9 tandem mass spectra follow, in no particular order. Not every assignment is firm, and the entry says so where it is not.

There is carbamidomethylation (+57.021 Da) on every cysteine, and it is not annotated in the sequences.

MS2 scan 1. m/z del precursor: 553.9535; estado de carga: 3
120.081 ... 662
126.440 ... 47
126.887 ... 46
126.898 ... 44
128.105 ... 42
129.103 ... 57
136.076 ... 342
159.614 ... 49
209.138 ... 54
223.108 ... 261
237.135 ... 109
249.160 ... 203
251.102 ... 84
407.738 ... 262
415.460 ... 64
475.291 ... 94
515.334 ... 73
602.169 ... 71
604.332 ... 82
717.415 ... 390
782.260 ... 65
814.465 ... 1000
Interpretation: IYSYGNFPLETNLK at M+1
Confidence in the match: very likely
Other candidates: none found
Chemical formula: C78H115N17O23; Explained intensity: 84%; Bonds covered: 4 of 13; Observed mass: 1658.839 Da (M+1 peak); Residues whose order the peaks leave open: I1-F7, T11-K14
Peak annotations:
| m/z | ion |
|---|---|
| 120.081 | imm. F |
| 129.103 | y1-H2O |
| 136.076 | imm. Y |
| 223.108 | internal YS-CO |
| 249.160 | a2 |
| 251.102 | internal YS |
| 407.738 | y7++ |
| 475.291 | y4 |
| 604.332 | y5 |
| 717.415 | y6 |
| 814.465 | y7 |

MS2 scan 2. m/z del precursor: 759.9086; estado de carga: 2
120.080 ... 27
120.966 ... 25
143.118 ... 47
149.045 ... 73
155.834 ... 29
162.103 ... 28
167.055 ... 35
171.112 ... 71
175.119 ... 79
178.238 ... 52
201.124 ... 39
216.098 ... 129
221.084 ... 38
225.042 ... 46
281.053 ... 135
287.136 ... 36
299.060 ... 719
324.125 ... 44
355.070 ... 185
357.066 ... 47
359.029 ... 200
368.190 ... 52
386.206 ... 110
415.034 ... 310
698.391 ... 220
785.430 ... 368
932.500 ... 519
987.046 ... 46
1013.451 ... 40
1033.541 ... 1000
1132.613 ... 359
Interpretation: VASQVTFSGGPAIQR at M+1
Confidence in the match: near certain
Other candidates: none found
Chemical formula: C66H108N20O21; Explained intensity: 60%; Bonds covered: 7 of 14; Observed mass: 1517.803 Da (M+1 peak); Residues whose order the peaks leave open: V1-A2, S3-Q4, G9-Q14
Peak annotations:
| m/z | ion |
|---|---|
| 120.080 | imm. F |
| 143.118 | a2 |
| 171.112 | b2 |
| 175.119 | y1 |
| 201.124 | internal VT |
| 216.098 | internal SQ |
| 287.136 | internal ASQ |
| 368.190 | b4-H2O |
| 386.206 | b4 |
| 698.391 | y7 |
| 785.430 | y8 |
| 932.500 | y9 |
| 1033.541 | y10 |
| 1132.613 | y11 |

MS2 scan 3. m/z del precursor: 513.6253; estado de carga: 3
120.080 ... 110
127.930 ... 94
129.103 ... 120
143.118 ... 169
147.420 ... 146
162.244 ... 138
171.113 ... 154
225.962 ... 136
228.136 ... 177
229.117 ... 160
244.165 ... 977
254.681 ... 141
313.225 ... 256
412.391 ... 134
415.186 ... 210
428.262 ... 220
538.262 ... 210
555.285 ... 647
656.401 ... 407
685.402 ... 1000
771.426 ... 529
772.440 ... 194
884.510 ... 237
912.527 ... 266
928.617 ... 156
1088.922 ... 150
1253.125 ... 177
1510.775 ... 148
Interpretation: QQVQAVIDADLLPK at M+1
Confidence in the match: very likely
Other candidates: none found
Chemical formula: C68H116N18O22; Explained intensity: 51%; Bonds covered: 5 of 13; Observed mass: 1537.854 Da (M+1 peak); Residues whose order the peaks leave open: Q1-A5, A9-L12, P13-K14
Peak annotations:
| m/z | ion |
|---|---|
| 129.103 | y1-H2O |
| 143.118 | internal AV-CO |
| 171.113 | internal AV |
| 228.136 | internal QV |
| 229.117 | internal ID |
| 244.165 | y2 |
| 538.262 | b5-NH3 |
| 555.285 | b5 |
| 656.401 | y6 |
| 771.426 | y7 |
| 884.510 | y8 |

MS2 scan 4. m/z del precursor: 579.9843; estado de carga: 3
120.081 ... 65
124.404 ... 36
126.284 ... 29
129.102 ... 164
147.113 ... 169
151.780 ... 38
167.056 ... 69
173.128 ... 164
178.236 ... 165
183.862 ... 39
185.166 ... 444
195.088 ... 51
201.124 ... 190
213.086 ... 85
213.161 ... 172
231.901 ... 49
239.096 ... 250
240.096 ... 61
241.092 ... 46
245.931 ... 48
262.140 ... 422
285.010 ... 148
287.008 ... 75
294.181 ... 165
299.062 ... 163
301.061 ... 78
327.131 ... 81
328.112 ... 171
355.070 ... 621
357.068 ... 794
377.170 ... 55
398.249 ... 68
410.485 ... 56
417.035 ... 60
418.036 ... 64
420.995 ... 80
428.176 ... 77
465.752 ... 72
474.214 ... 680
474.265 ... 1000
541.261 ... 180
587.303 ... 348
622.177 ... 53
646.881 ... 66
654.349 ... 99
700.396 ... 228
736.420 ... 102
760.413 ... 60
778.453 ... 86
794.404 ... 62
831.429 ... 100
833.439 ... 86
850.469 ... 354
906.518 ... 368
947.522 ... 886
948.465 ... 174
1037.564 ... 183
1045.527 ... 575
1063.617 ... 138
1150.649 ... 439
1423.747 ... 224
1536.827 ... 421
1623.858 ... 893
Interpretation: LSLRPPNQMILPDDK at M+1
Confidence in the match: near certain
Other candidates: none found
Chemical formula: C76H129N21O23S; Explained intensity: 40%; Bonds covered: 11 of 14; Observed mass: 1736.931 Da (M+1 peak); Residues whose order the peaks leave open: R4-N7
Peak annotations:
| m/z | ion |
|---|---|
| 129.102 | y1-H2O |
| 147.113 | y1 |
| 173.128 | a2 |
| 201.124 | b2 |
| 262.140 | y2 |
| 328.112 | internal PDD |
| 377.170 | y3 |
| 474.214 | y4 |
| 587.303 | y5 |
| 700.396 | y6 |
| 760.413 | y13-NH3++ |
| 778.453 | b7 |
| 831.429 | y7 |
| 906.518 | b8 |
| 1037.564 | b9 |
| 1150.649 | b10 |
| 1423.747 | y12 |
| 1536.827 | y13 |
| 1623.858 | y14 |

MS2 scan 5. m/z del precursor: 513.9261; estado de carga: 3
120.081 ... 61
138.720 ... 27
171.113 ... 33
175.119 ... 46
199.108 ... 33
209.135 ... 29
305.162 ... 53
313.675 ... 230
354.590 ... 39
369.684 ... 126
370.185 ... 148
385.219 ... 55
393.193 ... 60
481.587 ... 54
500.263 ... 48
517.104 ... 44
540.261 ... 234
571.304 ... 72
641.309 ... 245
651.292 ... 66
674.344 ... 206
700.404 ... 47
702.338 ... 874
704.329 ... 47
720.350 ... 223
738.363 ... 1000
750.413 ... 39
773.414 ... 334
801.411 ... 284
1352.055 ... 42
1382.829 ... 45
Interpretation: VREWMVPTFMSR at M+1
Confidence in the match: near certain
Other candidates: none found
Chemical formula: C69H107N19O17S2; Explained intensity: 84%; Bonds covered: 9 of 11; Observed mass: 1538.756 Da (M+1 peak); Residues whose order the peaks leave open: R2-E3, M10-S11
Peak annotations:
| m/z | ion |
|---|---|
| 120.081 | b2-NH3++ |
| 171.113 | internal PT-CO |
| 175.119 | y1 |
| 199.108 | internal PT |
| 369.684 | y6++ |
| 370.185 | y6++ 13C |
| 385.219 | b3 |
| 393.193 | y3 |
| 500.263 | b8++ |
| 540.261 | y4 |
| 571.304 | b4 |
| 641.309 | y5 |
| 674.344 | a5 |
| 702.338 | b5 |
| 720.350 | y11++ |
| 738.363 | y6 |
| 773.414 | a6 |
| 801.411 | b6 |

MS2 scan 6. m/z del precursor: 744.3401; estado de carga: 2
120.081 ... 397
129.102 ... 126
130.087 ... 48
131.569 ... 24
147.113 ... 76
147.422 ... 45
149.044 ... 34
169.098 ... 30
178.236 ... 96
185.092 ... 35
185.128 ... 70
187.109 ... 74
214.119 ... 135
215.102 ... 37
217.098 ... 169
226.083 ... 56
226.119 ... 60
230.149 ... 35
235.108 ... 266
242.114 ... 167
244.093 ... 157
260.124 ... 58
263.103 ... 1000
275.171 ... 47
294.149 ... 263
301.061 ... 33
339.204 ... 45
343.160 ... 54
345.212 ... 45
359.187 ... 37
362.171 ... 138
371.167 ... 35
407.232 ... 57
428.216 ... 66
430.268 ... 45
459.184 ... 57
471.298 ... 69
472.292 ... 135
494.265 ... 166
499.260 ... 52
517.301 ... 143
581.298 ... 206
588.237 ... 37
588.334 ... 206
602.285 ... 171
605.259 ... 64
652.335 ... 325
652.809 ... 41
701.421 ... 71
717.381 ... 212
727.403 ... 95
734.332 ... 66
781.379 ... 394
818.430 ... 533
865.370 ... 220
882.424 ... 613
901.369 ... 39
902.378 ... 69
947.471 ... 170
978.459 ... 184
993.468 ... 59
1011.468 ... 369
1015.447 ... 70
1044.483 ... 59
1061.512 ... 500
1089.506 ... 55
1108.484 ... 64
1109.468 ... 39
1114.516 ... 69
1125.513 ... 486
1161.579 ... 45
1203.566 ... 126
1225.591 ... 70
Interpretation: FDVNETEASSLM[Oxidation]K at M+1
Confidence in the match: near certain
Other candidates: none found
Chemical formula: C62H99N15O25S; Explained intensity: 72%; Bonds covered: 11 of 12; Observed mass: 1486.666 Da (M+1 peak); Residues whose order the peaks leave open: F1-D2
Peak annotations:
| m/z | ion |
|---|---|
| 120.081 | imm. F |
| 129.102 | y1-H2O |
| 130.087 | y1-NH3 |
| 147.113 | y1 |
| 187.109 | internal DV-CO |
| 214.119 | internal VN |
| 215.102 | internal DV |
| 226.083 | internal NE-H2O |
| 230.149 | y2-CH4SO |
| 235.108 | a2 |
| 244.093 | internal NE |
| 263.103 | b2 |
| 294.149 | y2 |
| 343.160 | internal VNE |
| 362.171 | b3 |
| 407.232 | y3 |
| 430.268 | y4-CH4SO |
| 459.184 | b4-NH3 |
| 494.265 | y4 |
| 517.301 | y5-CH4SO |
| 581.298 | y5 |
| 588.237 | b5-NH3 |
| 588.334 | y6-CH4SO |
| 605.259 | b5 |
| 652.335 | y6 |
| 717.381 | y7-CH4SO |
| 781.379 | y7 |
| 818.430 | y8-CH4SO |
| 882.424 | y8 |
| 947.471 | y9-CH4SO |
| 1011.468 | y9 |
| 1061.512 | y10-CH4SO |
| 1108.484 | y10-NH3 |
| 1125.513 | y10 |

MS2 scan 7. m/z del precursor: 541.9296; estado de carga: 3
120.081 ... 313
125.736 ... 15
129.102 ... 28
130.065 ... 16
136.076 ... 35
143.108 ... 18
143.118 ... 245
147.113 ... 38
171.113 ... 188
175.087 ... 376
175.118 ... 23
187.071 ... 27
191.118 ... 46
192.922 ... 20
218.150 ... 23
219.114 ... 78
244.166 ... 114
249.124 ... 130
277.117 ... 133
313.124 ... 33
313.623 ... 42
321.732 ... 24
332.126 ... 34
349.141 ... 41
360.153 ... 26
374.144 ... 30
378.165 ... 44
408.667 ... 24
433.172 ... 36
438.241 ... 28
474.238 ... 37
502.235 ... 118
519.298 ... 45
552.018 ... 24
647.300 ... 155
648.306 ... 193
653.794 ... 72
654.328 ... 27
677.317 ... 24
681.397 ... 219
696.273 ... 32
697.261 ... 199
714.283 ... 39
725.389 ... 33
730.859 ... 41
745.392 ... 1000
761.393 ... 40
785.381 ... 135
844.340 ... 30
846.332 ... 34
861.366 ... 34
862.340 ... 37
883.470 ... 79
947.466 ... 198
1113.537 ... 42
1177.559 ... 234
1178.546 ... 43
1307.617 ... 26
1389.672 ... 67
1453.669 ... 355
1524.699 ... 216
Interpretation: VAFETEW[Oxidation]PEM[Oxidation]KPK
Confidence in the match: likely
Other candidates: none found
Observed mass: 1622.767 Da
Peak annotations:
| m/z | ion |
|---|---|
| 120.081 | imm. F |
| 129.102 | y1-H2O |
| 143.118 | a2 |
| 147.113 | y1 |
| 171.113 | b2 |
| 191.118 | internal AF-CO |
| 219.114 | internal AF |
| 244.166 | y2 |
| 249.124 | internal FE-CO |
| 277.117 | internal FE |
| 332.126 | internal EW[Oxidation] |
| 378.165 | internal FET |
| 433.172 | internal TEW[Oxidation] |
| 474.238 | y7++ |
| 502.235 | internal PEM[Oxidation]K |
| 519.298 | y4 |
| 677.317 | b6 |
| 681.397 | y6-CH4SO |
| 745.392 | y6 |
| 883.470 | y7-CH4SO |
| 947.466 | y7 |
| 1177.559 | y9 |
| 1389.672 | y11-CH4SO |
| 1453.669 | y11 |
| 1524.699 | y12 |

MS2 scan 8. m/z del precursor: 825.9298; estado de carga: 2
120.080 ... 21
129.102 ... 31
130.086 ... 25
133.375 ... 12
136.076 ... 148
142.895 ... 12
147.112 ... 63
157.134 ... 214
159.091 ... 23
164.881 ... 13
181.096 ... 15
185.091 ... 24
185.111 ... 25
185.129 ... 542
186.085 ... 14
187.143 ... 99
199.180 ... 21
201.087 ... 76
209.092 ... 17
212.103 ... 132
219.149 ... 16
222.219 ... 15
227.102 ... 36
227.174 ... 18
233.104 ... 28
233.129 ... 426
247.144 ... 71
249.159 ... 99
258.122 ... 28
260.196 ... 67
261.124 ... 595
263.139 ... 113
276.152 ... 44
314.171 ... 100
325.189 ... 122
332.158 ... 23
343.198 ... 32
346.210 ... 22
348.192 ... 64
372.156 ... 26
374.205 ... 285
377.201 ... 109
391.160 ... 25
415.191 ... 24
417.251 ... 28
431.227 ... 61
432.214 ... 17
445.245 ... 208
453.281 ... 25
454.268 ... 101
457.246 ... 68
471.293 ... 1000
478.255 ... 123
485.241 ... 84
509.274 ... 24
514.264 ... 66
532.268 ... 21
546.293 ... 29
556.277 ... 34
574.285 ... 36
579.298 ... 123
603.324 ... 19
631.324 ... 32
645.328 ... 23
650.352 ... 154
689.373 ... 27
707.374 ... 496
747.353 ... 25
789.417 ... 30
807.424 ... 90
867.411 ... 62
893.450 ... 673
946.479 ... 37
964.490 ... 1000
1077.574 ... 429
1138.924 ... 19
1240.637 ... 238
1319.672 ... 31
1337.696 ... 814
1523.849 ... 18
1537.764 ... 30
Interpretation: none found
Observed mass: 1649.845 Da

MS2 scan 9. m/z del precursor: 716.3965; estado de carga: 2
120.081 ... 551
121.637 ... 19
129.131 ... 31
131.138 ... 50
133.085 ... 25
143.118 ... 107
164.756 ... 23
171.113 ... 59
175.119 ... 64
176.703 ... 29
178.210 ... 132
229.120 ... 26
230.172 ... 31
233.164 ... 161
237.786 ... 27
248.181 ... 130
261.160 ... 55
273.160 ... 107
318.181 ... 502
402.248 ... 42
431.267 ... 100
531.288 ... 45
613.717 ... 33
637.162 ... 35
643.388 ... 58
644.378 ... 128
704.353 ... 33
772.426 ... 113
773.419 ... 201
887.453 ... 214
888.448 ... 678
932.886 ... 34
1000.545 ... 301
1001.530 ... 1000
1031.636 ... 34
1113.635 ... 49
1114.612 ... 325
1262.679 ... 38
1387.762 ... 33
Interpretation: GLFIIDELQ[Deamidated]NLR
Confidence in the match: very likely
Other candidates: GLFIIDELQN[Deamidated]LR [long shot]
These differ only in where the modification sits.
Chemical formula: C65H106N16O20; Error: +1.1 ppm; Explained intensity: 72%; Bonds covered: 9 of 11; Observed mass: 1430.778 Da; Residues whose order the peaks leave open: G1-L2, N10-L11
Peak annotations, taking the likeliest candidate:
| m/z | ion |
|---|---|
| 120.081 | imm. F |
| 143.118 | a2 |
| 171.113 | b2 |
| 175.119 | y1 |
| 229.120 | internal ID |
| 233.164 | internal LF-CO |
| 261.160 | internal LF |
| 318.181 | b3 |
| 402.248 | y3 |
| 431.267 | b4 |
| 531.288 | y4 |
| 644.378 | y5 |
| 773.419 | y6 |
| 888.448 | y7 |
| 1001.530 | y8 |
| 1114.612 | y9 |

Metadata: Species listed for the study: Spodoptera frugiperda and Trichoplusia ni. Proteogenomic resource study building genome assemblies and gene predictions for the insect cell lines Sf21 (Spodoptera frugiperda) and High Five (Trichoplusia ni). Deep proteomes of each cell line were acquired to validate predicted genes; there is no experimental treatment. Peptides were generated by digestion with trypsin. Charge deconvolution was applied to those fragments whose charge was readable.